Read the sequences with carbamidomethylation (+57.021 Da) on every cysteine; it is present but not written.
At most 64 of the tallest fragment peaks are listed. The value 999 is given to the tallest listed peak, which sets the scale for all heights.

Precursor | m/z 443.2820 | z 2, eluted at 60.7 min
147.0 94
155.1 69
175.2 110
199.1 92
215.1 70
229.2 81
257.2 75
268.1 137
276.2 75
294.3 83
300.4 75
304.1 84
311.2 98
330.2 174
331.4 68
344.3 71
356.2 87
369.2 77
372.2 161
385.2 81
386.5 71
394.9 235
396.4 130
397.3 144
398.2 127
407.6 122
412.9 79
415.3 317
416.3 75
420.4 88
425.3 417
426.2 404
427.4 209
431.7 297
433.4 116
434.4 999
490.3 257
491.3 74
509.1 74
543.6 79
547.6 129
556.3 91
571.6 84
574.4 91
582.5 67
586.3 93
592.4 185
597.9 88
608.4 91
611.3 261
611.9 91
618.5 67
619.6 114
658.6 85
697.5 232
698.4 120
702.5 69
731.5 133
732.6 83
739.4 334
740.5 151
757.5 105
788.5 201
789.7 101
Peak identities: 147.0 y1; 155.1 b2; 268.1 b3; 276.2 y2-H2O; 294.3 y2; 394.9 y7(2+); 396.4 b4; 434.4 parent-H2O(2+); 490.3 y4; 491.3 y4 13C; 574.4 b6-H2O; 592.4 b6; 618.5 y5; 731.5 y6; 732.6 y6 13C; 739.4 b7; 740.5 b7 13C; 788.5 y7; 789.7 y7 13C
Peptide matches:
#1 PGLKPVFK (0.99)
Intensity explained: 38%; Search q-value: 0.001; From protein: acetyl-CoA C-acetyltransferase (MXAN_3791, Q1D5V0); Position in protein: 231-238; Species: Myxococcus xanthus; Observed mass: 884.549 Da; Termini: one end was not made by the enzyme; Order not shown by the fragments: P5-V6

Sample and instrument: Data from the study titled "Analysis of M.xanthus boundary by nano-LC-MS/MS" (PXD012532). Source organism: Myxococcus xanthus DK 1622. Sample details: strain: DK1622; material: colony cells from interaction zone; medium: CTT agar (1.5%); pairing: wild type with wild type (non-boundary); genotype: wild type. The peptides result from digestion with trypsin. MS instrument: LTQ Orbitrap Velos | fragmentation: CID. Fragment tolerance: 0.5 m/z.